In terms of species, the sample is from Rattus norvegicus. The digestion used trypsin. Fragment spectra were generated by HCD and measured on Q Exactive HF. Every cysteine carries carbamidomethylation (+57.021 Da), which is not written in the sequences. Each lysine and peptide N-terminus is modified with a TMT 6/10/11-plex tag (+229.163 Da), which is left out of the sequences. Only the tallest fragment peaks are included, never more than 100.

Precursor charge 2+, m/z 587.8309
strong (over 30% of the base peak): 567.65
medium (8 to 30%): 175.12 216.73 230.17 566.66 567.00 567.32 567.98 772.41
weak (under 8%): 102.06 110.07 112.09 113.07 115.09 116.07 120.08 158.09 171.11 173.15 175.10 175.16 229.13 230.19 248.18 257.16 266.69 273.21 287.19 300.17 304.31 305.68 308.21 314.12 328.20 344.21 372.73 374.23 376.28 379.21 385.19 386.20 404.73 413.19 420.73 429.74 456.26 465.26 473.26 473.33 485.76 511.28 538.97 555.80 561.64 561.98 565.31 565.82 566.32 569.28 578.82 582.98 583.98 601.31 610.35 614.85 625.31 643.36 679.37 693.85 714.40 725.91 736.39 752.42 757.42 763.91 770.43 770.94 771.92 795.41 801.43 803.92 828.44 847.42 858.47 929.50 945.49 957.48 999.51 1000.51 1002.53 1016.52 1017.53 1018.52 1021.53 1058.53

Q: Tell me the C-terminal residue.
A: Arginine [R].

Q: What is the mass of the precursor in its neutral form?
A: With 1.00728 as the proton mass, (m/z − 1.00728) × 2 = 1173.647 Da.

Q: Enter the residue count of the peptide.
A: It contains 9 residues.

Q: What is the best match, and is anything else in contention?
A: GSHVFTAAR
Estimated confidence: 99%

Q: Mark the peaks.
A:
mz,ion
175.12,y1
230.17,whole tag
110.07,immonium H
158.09,y1-NH3
578.82,precursor-H2O++
511.28,b3
112.09,immonium R-NH3
610.35,b4
420.73,b6-H2O++
929.50,b7
305.68,b4++
429.74,b6++
456.26,b7-H2O++
379.21,b5++
801.43,y7
229.13,y2-NH3
565.31,y5
465.26,b7++
858.47,b6
300.17,y3-NH3
374.23,b2
757.42,b5
287.19,b1
120.08,immonium F

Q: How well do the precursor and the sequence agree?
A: Referenced to the computed m/z of 587.8301, the error is +1.3 ppm.

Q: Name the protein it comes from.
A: Lupus La protein homolog (Ssb, P38656), residues 341 to 349.